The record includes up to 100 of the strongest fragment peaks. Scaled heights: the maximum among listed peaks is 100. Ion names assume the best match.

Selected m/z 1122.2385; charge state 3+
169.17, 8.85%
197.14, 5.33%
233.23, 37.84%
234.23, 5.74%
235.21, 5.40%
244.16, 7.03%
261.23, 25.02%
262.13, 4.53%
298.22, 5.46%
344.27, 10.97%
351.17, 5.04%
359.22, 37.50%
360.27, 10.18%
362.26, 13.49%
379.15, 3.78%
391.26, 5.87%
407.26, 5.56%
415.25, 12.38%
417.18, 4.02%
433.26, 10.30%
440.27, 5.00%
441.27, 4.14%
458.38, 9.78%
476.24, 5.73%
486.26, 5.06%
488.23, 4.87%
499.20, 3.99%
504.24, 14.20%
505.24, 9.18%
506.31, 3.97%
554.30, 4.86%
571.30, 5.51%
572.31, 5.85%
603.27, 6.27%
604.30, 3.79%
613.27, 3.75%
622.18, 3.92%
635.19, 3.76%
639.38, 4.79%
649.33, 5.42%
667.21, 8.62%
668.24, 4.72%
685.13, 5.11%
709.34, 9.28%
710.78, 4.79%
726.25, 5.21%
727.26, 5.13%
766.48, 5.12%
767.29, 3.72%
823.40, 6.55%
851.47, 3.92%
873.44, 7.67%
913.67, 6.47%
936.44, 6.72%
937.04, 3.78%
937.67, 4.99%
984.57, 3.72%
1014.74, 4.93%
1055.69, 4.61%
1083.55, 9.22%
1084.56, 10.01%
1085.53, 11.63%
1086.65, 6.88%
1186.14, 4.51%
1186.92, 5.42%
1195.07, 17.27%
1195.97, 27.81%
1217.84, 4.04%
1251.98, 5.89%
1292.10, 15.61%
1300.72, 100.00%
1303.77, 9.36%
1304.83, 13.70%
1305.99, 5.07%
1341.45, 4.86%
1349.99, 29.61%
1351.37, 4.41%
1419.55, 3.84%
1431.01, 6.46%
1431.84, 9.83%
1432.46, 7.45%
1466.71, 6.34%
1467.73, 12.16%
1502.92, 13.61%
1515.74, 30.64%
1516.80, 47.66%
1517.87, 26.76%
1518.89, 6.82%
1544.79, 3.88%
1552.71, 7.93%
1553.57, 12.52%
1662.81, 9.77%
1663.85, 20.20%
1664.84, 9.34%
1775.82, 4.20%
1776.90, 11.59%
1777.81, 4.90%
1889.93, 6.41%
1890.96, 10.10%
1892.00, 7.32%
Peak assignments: no ion series assigned
Candidates: unidentified
Observed mass: 3363.694 Da

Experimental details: The study covers Homo sapiens and Human coronavirus OC43. The study maps the subcellular location of human proteins by immuno-capture of organelles and subcellular structures from HEK293 cells carrying CRISPR-introduced endogenous tags, followed by mass spectrometry. It also profiles how protein localization changes after infection with coronavirus OC43. A centrifugation-based nuclear/organelle/cytosol fractionation complements the immunoprecipitations. Sample details: strain: HEK293; material: cells. Proteins were cut into peptides with trypsin. Tandem mass spectra were obtained on Orbitrap Fusion Lumos by means of HCD fragmentation. The fragment scans are low resolution (about ±0.5 m/z).